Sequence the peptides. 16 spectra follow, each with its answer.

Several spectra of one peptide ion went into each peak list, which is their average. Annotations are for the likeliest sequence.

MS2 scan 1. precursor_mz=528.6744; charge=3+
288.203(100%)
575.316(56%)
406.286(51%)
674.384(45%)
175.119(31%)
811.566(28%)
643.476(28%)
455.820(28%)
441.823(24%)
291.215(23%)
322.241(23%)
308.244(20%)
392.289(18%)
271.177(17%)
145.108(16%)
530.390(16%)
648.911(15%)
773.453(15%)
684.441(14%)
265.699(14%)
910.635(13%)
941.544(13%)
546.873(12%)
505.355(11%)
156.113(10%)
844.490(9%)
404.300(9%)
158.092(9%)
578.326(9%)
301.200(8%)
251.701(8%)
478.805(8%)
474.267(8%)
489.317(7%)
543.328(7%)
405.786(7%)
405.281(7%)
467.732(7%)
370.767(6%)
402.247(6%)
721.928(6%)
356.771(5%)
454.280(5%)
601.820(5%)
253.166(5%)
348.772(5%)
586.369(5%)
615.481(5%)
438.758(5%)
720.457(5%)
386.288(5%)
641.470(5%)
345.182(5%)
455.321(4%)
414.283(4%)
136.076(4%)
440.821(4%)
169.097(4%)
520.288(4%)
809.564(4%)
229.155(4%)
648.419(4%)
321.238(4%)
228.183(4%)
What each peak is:
175.119	y1 +R
288.203	y2 +L
474.267	y4 +AD
575.316	y5 +T
674.384	y6 +V
773.453	y7 +V
844.490	y8 +A
941.544	y9 +P
530.390	b2 +(itraq4)-LK(itraq4)
265.699	b2++
643.476	b3 +L
322.241	b3++
370.767	b4++ +P
811.566	b5 +A
406.286	b5++
910.635	b6 +V
455.820	b6++
505.355	b7++ +V
648.911	b10++ +TAD
158.092	y1-NH3
271.177	y2-NH3
546.873	b8-H2O++
615.481	a3
169.097	internal-PA
386.288	internal-K(itraq4)L
145.108	whole tag
Sequence: (itraq4)-LK(itraq4)LPAVVTADLR [0.99]
PTMs: an iTRAQ 4-plex tag on the N-terminus and an iTRAQ 4-plex tag on K2 | Matched intensity: 67% | Bond coverage: 9 of 11 | Residues whose order the peaks leave open: L1-K2, A9-D10

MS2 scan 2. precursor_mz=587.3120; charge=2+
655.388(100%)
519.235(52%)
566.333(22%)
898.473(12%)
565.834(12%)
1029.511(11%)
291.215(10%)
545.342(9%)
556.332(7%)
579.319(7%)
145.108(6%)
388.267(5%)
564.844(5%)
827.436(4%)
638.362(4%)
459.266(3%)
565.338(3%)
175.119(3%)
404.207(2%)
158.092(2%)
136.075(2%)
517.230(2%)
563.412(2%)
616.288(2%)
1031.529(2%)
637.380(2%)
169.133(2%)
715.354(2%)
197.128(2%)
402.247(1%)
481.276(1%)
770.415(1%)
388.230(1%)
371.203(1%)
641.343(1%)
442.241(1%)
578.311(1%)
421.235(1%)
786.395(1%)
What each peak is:
175.119	y1 +R
388.230	y3 +NV
459.266	y4 +A
655.388	y6 +PV
770.415	y7 +D
827.436	y8 +G
898.473	y9 +A
404.207	b3 +(itraq4)-MAG
519.235	b4 +D
616.288	b5 +P
715.354	b6 +V
786.395	b7 +A
158.092	y1-NH3
371.203	y3-NH3
442.241	y4-NH3
638.362	y6-NH3
578.311	prec-H2O++
169.133	internal-PV-CO
197.128	internal-PV
481.276	internal-PVANV
145.108	whole tag
Sequence: (itraq4)-MAGDPVANVR [0.99]
PTMs: an iTRAQ 4-plex tag on the N-terminus | Matched intensity: 66% | Bond coverage: 8 of 9 | Residues whose order the peaks leave open: N8-V9

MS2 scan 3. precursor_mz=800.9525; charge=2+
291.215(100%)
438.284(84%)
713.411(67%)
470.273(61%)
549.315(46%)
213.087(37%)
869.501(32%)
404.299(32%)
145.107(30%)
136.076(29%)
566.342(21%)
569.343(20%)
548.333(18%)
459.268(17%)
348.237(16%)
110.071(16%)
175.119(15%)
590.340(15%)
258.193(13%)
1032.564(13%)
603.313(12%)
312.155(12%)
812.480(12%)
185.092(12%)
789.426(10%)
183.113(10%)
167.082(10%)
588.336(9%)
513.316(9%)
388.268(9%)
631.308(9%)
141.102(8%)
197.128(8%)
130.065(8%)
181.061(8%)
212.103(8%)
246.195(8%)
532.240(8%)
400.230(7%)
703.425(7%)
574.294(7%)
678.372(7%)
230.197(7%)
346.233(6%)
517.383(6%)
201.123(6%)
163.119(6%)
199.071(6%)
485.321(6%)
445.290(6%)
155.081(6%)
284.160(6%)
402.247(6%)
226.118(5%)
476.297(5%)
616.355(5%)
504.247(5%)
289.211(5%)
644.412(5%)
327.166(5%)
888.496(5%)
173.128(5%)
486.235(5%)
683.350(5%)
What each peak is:
291.215	y1 +K(itraq4)
438.284	y2 +F
566.342	y3 +Q
713.411	y4 +F
812.480	y5 +V
869.501	y6 +G
1032.564	y7 +Y
258.193	b1 +(itraq4)-L
470.273	b3 +PD
569.343	b4 +V
789.426	b6 +YG
888.496	b7 +V
548.333	y3-H2O
549.315	y3-NH3
230.197	a1
185.092	internal-PD-CO
213.087	internal-PD
312.155	internal-PDV
532.240	internal-PDVYG
631.308	internal-PDVYGV
136.076	imm. Y
145.107	whole tag
Sequence: (itraq4)-LPDVYGVFQFK(itraq4) [0.99]
PTMs: an iTRAQ 4-plex tag on the N-terminus and an iTRAQ 4-plex tag on K11 | Matched intensity: 64% | Bond coverage: 9 of 10 | Residues whose order the peaks leave open: P2-D3

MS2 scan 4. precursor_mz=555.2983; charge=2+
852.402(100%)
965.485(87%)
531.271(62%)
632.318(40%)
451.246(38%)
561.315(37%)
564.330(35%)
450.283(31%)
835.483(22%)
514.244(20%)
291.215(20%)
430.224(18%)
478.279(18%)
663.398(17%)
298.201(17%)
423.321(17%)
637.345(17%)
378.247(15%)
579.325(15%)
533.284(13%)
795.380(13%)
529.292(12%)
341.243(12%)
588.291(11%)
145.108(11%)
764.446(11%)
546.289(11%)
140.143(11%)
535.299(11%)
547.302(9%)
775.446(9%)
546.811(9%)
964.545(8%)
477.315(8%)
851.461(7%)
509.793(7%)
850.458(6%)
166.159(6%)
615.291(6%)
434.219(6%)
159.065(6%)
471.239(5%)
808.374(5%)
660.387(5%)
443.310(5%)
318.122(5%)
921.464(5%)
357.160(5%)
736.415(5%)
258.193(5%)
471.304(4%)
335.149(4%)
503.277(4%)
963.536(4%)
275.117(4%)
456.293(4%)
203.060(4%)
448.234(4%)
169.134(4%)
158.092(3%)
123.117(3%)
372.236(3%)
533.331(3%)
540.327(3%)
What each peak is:
335.149	y2 +C(cam)R
434.219	y3 +V
531.271	y4 +P
632.318	y5 +T
795.380	y6 +Y
852.402	y7 +G
258.193	b1 +(itraq4)-L
478.279	b3 +GY
579.325	b4 +T
775.446	b6 +PV
158.092	y1-NH3
318.122	y2-NH3
514.244	y4-NH3
615.291	y5-NH3
561.315	b4-H2O
450.283	a3
546.289	prec-H2O++
357.160	internal-PVC(cam)
145.108	whole tag
Sequence: (itraq4)-LGYTPVC(cam)R [0.99]
PTMs: an iTRAQ 4-plex tag on the N-terminus and carbamidomethylation on C7 | Matched intensity: 43% | Bond coverage: 6 of 7 | Residues whose order the peaks leave open: C7-R8

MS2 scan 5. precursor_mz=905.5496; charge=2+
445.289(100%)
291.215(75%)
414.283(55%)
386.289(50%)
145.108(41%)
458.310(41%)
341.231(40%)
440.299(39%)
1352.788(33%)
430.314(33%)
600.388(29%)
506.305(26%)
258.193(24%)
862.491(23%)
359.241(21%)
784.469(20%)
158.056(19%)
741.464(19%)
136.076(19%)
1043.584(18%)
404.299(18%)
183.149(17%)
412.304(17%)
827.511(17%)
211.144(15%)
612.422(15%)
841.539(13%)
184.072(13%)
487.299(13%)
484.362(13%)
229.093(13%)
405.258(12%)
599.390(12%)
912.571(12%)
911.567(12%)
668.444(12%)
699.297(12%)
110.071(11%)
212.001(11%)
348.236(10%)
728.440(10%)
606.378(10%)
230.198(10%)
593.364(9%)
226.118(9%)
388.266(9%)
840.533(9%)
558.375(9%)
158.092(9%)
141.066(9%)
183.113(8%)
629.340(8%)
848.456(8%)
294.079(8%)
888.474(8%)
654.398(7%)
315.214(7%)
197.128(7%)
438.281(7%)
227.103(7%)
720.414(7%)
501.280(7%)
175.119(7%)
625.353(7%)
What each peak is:
175.119	y1 +R
487.299	y4 +AQL
600.388	y5 +I
728.440	y6 +Q
827.511	y7 +V
1043.584	y9 +SE
1352.788	y12 +PLV
258.193	b1 +(itraq4)-I
359.241	b2 +T
458.310	b3 +V
668.444	b5 +PL
158.092	y1-NH3
341.231	b2-H2O
440.299	b3-H2O
230.198	a1
430.314	a3
625.353	internal-PLVSEV
145.108	whole tag
Sequence: (itraq4)-ITVPLVSEVQIAQLR [0.99]
PTMs: an iTRAQ 4-plex tag on the N-terminus | Matched intensity: 34% | Bond coverage: 10 of 14 | Residues whose order the peaks leave open: P4-L5, S7-E8, A12-L14

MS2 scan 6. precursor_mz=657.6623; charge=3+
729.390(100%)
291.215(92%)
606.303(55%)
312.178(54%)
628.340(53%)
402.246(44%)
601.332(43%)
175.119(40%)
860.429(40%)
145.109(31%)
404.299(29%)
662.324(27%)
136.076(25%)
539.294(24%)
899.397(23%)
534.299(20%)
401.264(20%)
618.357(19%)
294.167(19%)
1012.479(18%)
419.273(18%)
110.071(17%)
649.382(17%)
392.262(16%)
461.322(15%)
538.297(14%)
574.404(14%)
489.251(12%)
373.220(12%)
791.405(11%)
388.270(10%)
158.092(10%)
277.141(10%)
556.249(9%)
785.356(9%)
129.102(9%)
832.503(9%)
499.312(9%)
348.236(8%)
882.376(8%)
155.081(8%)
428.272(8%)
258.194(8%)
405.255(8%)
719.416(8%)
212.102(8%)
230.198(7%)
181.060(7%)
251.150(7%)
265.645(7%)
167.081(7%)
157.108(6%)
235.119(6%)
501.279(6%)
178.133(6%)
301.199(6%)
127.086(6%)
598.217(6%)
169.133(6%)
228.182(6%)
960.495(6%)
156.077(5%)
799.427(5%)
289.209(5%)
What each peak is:
175.119	y1 +R
312.178	y2 +H
556.249	y4 +ED
785.356	y6 +QT
899.397	y7 +N
1012.479	y8 +L
258.194	b1 +(itraq4)-I
373.220	b2 +D
601.332	b4 +DL
729.390	b5 +Q
860.429	b6 +M
157.108	y1-H2O
158.092	y1-NH3
294.167	y2-H2O
882.376	y7-NH3
230.198	a1
110.071	imm. H
145.109	whole tag
Sequence: (itraq4)-IDDLQMVLNQTEDHR [0.99]
PTMs: an iTRAQ 4-plex tag on the N-terminus | Matched intensity: 39% | Bond coverage: 11 of 14 | Residues whose order the peaks leave open: D3-L4, Q10-T11, E12-D13

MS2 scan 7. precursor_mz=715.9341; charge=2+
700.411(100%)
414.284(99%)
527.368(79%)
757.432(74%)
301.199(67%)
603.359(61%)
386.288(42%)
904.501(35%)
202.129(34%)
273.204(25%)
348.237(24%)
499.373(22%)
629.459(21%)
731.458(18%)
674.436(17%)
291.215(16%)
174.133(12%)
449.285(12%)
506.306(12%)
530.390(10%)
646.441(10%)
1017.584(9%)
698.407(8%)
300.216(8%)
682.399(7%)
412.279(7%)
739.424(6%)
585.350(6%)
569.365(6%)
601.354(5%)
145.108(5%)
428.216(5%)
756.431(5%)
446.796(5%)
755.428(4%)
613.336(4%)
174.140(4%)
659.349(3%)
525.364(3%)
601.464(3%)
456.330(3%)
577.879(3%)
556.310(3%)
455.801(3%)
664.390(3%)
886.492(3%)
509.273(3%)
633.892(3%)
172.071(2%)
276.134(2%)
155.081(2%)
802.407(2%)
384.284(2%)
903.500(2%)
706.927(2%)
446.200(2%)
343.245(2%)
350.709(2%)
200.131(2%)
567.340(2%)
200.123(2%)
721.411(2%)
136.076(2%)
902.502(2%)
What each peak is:
291.215	y1 +K(itraq4)
348.237	y2 +G
449.285	y3 +T
506.306	y4 +G
603.359	y5 +P
700.411	y6 +P
350.709	y6++
757.432	y7 +G
904.501	y8 +F
1017.584	y9 +L
202.129	b1 +(itraq4)-G
301.199	b2 +V
414.284	b3 +L
527.368	b4 +L
674.436	b5 +F
731.458	b6 +G
585.350	y5-H2O
682.399	y6-H2O
739.424	y7-H2O
886.492	y8-H2O
273.204	a2
386.288	a3
499.373	a4
646.441	a5
706.927	prec-H2O++
155.081	internal-GP
145.108	whole tag
Sequence: (itraq4)-GVLLFGPPGTGK(itraq4) [0.99]
PTMs: an iTRAQ 4-plex tag on the N-terminus and an iTRAQ 4-plex tag on K12 | Matched intensity: 83% | Bond coverage: 11 of 11 | Residues whose order the peaks leave open: none

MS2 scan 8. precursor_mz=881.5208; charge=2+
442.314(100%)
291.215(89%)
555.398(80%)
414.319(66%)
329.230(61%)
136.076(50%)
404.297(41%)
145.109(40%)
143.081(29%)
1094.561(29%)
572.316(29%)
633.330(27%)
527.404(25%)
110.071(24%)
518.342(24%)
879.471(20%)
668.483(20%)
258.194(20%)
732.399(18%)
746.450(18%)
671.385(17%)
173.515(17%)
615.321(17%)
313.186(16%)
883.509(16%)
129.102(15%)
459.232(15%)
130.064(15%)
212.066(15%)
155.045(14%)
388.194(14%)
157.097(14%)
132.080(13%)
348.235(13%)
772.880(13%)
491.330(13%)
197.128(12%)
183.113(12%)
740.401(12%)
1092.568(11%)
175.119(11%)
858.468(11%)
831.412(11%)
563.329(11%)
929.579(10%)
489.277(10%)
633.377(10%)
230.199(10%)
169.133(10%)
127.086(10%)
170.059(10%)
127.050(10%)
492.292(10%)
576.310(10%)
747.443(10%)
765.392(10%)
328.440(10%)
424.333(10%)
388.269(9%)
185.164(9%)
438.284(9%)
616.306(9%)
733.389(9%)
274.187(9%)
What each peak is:
175.119	y1 +R
274.187	y2 +V
489.277	y4 +QS
576.310	y5 +S
633.330	y6 +G
732.399	y7 +V
879.471	y8 +F
1094.561	y10 +SQ
258.194	b1 +(itraq4)-L
329.230	b2 +A
442.314	b3 +L
555.398	b4 +L
668.483	b5 +L
615.321	y6-H2O
616.306	y6-NH3
230.199	a1
414.319	a3
527.404	a4
145.109	whole tag
Sequence: (itraq4)-LALLLSQFVGSQSVR [0.99]
PTMs: an iTRAQ 4-plex tag on the N-terminus | Matched intensity: 44% | Bond coverage: 12 of 14 | Residues whose order the peaks leave open: S6-Q7, Q12-S13

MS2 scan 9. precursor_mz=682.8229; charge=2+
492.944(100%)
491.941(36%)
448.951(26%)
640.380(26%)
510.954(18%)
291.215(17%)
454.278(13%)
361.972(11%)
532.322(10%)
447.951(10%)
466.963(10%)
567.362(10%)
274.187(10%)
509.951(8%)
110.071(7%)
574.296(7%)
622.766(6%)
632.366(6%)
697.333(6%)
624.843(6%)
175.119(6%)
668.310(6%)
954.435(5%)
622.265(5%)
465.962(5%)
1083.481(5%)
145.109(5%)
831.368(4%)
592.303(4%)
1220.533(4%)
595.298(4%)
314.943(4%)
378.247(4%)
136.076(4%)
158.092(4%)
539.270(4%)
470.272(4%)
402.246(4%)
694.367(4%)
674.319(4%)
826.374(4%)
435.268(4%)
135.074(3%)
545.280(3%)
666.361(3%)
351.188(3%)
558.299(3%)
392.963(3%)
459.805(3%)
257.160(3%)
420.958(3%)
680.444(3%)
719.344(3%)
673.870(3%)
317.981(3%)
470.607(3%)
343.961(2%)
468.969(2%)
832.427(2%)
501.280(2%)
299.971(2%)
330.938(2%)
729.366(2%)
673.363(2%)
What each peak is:
175.119	y1 +R
274.187	y2 +V
697.333	y5 +YME
826.374	y6 +E
954.435	y7 +Q
1083.481	y8 +E
539.270	b3 +(itraq4)-HEQ
668.310	b4 +E
831.368	b5 +Y
158.092	y1-NH3
257.160	y2-NH3
110.071	imm. H
136.076	imm. Y
145.109	whole tag
Sequence: (itraq4)-HEQEYMEVR [0.90]
PTMs: an iTRAQ 4-plex tag on the N-terminus | Matched intensity: 14% | Bond coverage: 7 of 8 | Residues whose order the peaks leave open: M6-E7

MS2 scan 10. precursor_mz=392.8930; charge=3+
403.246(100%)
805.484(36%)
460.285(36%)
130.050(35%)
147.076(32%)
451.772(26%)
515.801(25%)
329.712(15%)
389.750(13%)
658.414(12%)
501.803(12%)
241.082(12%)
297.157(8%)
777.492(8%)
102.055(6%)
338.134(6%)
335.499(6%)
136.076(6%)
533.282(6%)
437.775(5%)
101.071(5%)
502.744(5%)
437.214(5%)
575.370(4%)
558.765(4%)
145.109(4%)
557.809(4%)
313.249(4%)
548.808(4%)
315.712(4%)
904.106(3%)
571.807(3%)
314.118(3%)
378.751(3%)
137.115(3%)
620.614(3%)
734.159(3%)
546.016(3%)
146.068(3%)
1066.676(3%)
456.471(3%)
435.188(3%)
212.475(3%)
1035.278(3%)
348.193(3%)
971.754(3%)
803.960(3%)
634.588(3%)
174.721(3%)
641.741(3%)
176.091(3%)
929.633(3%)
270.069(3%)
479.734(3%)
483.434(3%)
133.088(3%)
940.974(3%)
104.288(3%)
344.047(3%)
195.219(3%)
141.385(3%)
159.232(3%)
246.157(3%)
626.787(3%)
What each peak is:
147.076	y1 +Q
658.414	b4
329.712	b4++
805.484	b5 +F
403.246	b5++
451.772	b6++ +P
515.801	b7++ +Q
130.050	y1-NH3
777.492	a5
101.071	imm. Q
145.109	whole tag
Sequence: (itraq4)-IRPFFPQQ [0.90]
PTMs: an iTRAQ 4-plex tag on the N-terminus | Matched intensity: 55% | Bond coverage: 4 of 7 | Residues whose order the peaks leave open: I1-F4

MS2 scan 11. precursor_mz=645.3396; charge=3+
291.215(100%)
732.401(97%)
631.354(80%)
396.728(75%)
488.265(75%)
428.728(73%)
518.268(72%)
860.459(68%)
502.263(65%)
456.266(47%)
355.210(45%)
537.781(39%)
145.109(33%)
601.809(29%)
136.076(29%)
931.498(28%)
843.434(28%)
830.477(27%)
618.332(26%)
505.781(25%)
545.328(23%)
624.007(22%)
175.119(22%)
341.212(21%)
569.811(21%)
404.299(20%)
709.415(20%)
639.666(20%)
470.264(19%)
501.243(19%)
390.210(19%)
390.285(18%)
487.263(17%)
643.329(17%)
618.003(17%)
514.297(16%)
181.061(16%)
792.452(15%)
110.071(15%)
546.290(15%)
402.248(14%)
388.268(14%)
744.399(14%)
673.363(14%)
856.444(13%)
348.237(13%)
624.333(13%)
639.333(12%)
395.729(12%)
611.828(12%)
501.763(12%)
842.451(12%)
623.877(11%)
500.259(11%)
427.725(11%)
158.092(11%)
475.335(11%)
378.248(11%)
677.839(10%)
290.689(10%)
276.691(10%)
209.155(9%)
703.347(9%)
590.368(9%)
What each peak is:
175.119	y1 +R
390.210	y3 +QS
518.268	y4 +Q
631.354	y5 +L
732.401	y6 +T
860.459	y7 +Q
931.498	y8 +A
209.155	b1++ +(itraq4)-K(itraq4)
290.689	b2++ +Y
709.415	b3 +E
355.210	b3++
856.444	b4 +M(ox)
428.728	b4++
502.263	b5++ +F
537.781	b6++ +A
601.809	b7++ +Q
158.092	y1-NH3
500.259	y4-H2O
501.243	y4-NH3
842.451	y7-H2O
843.434	y7-NH3
792.452	b4-CH4SO
643.329	b8-H2O++
624.007	prec-CH4SO+++
639.333	prec-H2O+++
639.666	prec-NH3+++
136.076	imm. Y
145.109	whole tag
624.333	prec-CH4SO+++ isotope
Sequence: (itraq4)-K(itraq4)YEM(ox)FAQTLQQSR [0.99]
PTMs: an iTRAQ 4-plex tag on the N-terminus, an iTRAQ 4-plex tag on K1 and oxidation on M4 | Matched intensity: 54% | Bond coverage: 11 of 12 | Residues whose order the peaks leave open: Q11-S12

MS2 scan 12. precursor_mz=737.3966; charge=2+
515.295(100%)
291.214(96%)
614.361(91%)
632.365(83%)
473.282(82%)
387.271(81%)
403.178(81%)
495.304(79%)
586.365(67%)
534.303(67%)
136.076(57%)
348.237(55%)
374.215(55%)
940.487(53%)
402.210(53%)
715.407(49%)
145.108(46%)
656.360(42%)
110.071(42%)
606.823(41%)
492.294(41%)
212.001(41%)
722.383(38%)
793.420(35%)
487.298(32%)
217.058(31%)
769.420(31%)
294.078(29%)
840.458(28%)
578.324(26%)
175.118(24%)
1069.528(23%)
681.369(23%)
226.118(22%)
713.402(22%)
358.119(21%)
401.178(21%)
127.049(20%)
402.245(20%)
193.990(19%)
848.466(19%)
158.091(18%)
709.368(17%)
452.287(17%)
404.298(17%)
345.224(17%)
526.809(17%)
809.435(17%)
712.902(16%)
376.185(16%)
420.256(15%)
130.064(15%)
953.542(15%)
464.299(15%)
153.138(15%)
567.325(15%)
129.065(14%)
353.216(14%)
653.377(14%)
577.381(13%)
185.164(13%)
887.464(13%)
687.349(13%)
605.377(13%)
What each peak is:
175.118	y1 +R
387.271	y3 +VL
722.383	y6 +GYD
793.420	y7 +A
940.487	y8 +F
1069.528	y9 +E
534.303	b3 +(itraq4)-LFE
681.369	b4 +F
809.435	b6 +AG
158.091	y1-NH3
653.377	a4
136.076	imm. Y
145.108	whole tag
Sequence: (itraq4)-LFEFAGYDVLR [0.99]
PTMs: an iTRAQ 4-plex tag on the N-terminus | Matched intensity: 22% | Bond coverage: 7 of 10 | Residues whose order the peaks leave open: L1-F2, Y7-D8, V9-L10

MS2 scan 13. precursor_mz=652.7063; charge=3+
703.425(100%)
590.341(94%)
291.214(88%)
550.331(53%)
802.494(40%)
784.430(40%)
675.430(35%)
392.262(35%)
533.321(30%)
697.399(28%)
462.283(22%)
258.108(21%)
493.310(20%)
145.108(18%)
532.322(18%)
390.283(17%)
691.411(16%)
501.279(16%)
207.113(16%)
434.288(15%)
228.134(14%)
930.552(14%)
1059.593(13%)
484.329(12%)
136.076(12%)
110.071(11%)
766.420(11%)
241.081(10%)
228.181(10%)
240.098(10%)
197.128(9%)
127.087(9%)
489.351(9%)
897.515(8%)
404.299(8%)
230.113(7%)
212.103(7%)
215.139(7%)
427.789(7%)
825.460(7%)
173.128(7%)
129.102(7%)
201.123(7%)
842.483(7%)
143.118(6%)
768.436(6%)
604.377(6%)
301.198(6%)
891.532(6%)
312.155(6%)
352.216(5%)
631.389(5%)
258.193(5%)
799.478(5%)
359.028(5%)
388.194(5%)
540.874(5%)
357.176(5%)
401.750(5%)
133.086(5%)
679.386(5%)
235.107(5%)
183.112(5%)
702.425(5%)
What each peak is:
291.214	y1 +K(itraq4)
392.262	y2 +T
493.310	y3 +T
550.331	y4 +G
697.399	y5 +F
784.430	y6 +S
897.515	y7 +I
258.193	b1 +(itraq4)-L
462.283	b3 +GF
533.321	b4 +A
590.341	b5 +G
703.425	b6 +L
802.494	b7 +V
930.552	b8 +Q
1059.593	b9 +E
532.322	y4-H2O
679.386	y5-H2O
766.420	y6-H2O
434.288	a3
675.430	a6
173.128	internal-IS-CO
183.112	internal-IS-H2O
201.123	internal-IS
207.113	internal-SF-CO
228.134	internal-VQ
230.113	internal-QE-CO
235.107	internal-SF
240.098	internal-QE-H2O
258.108	internal-QE
357.176	internal-VQE
145.108	whole tag
Sequence: (itraq4)-LGFAGLVQEISFGTTK(itraq4) [0.99]
PTMs: an iTRAQ 4-plex tag on the N-terminus and an iTRAQ 4-plex tag on K16 | Matched intensity: 75% | Bond coverage: 14 of 15 | Residues whose order the peaks leave open: G2-F3

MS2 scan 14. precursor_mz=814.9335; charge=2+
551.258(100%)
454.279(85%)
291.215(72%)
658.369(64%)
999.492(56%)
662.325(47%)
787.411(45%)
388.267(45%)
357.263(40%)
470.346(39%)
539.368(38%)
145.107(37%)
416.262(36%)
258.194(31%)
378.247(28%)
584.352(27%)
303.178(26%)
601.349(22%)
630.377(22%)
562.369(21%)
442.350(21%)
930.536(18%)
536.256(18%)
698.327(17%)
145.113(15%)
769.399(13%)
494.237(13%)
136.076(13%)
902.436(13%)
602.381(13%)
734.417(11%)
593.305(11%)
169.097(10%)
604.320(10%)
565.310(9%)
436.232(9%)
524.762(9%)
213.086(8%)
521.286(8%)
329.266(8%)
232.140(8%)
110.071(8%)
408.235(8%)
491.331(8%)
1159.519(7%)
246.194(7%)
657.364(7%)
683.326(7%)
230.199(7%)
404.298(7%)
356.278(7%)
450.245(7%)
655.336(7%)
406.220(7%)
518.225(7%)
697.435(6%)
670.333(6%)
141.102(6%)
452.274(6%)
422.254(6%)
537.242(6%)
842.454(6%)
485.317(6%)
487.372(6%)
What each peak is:
291.215	y1 +K(itraq4)
454.279	y2 +Y
601.349	y3 +F
658.369	y4 +G
787.411	y5 +E
902.436	y6 +D
999.492	y7 +P
1159.519	y8 +C(cam)
258.194	b1 +(itraq4)-L
357.263	b2 +V
470.346	b3 +I
630.377	b4 +C(cam)
842.454	b6 +PD
769.399	y5-H2O
230.199	a1
329.266	a2
442.350	a3
602.381	a4
213.086	internal-PD
136.076	imm. Y
145.107	whole tag
Sequence: (itraq4)-LVIC(cam)PDEGFYK(itraq4) [0.99]
PTMs: an iTRAQ 4-plex tag on the N-terminus, carbamidomethylation on C4 and an iTRAQ 4-plex tag on K11 | Matched intensity: 48% | Bond coverage: 10 of 10 | Residues whose order the peaks leave open: none

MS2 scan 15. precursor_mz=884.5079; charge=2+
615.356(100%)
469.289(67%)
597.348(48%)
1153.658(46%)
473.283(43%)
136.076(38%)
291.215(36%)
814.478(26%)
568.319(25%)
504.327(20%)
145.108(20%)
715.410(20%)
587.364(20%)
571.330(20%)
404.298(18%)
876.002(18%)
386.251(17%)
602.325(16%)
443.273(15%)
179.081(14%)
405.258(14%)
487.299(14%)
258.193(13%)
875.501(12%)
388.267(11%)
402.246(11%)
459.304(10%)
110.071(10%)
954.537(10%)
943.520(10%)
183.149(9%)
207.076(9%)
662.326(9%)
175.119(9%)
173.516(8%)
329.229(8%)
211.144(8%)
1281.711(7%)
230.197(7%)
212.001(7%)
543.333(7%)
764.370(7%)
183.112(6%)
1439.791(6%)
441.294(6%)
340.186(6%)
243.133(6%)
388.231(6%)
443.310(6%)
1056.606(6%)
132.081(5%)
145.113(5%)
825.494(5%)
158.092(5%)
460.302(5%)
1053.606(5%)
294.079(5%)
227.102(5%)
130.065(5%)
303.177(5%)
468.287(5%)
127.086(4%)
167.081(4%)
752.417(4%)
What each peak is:
175.119	y1 +R
303.177	y2 +Q
402.246	y3 +V
473.283	y4 +A
602.325	y5 +E
715.410	y6 +L
814.478	y7 +V
943.520	y8 +E
1056.606	y9 +L
1153.658	y10 +P
1281.711	y11 +Q
1439.791	y13 +GT
258.193	b1 +(itraq4)-L
329.229	b2 +A
386.251	b3 +G
487.299	b4 +T
615.356	b5 +Q
825.494	b7 +PL
954.537	b8 +E
1053.606	b9 +V
158.092	y1-NH3
469.289	b4-H2O
597.348	b5-H2O
230.197	a1
459.304	a4
587.364	a5
875.501	prec-H2O++
876.002	prec-NH3++
183.149	internal-PL-CO
211.144	internal-PL
243.133	internal-LE
340.186	internal-PLE
145.108	whole tag
460.302	a4 isotope
Sequence: (itraq4)-LAGTQPLEVLEAVQR [0.99]
PTMs: an iTRAQ 4-plex tag on the N-terminus | Matched intensity: 65% | Bond coverage: 14 of 14 | Residues whose order the peaks leave open: none

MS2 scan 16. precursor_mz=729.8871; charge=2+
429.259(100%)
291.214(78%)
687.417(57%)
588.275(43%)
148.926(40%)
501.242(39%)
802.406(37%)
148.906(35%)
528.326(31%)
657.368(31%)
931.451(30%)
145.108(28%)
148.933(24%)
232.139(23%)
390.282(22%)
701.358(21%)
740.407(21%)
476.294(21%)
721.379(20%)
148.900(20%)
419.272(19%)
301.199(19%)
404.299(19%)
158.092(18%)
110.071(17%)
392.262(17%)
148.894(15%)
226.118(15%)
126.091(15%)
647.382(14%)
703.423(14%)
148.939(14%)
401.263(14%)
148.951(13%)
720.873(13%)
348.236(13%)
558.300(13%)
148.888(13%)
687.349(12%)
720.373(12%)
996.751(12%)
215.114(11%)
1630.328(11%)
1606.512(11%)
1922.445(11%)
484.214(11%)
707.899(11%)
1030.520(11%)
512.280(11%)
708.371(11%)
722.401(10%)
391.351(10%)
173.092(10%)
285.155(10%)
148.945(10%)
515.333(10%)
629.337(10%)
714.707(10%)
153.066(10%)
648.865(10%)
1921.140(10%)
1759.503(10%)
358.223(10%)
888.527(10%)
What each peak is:
232.139	y2 +GR
501.242	y5 +PGD
588.275	y6 +S
701.358	y7 +I
802.406	y8 +T
931.451	y9 +E
1030.520	y10 +V
301.199	b2 +(itraq4)-GV
429.259	b3 +Q
528.326	b4 +V
657.368	b5 +E
158.092	y1-NH3
215.114	y2-NH3
484.214	y5-NH3
740.407	b6-H2O
401.263	a3
721.379	prec-NH3++
145.108	whole tag
Sequence: (itraq4)-GVQVETISPGDGR [0.99]
PTMs: an iTRAQ 4-plex tag on the N-terminus | Matched intensity: 40% | Bond coverage: 8 of 12 | Residues whose order the peaks leave open: G1-V2, P9-D11, G12-R13

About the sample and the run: Source organism: Plasmodium falciparum. Fragmentation used: HCD.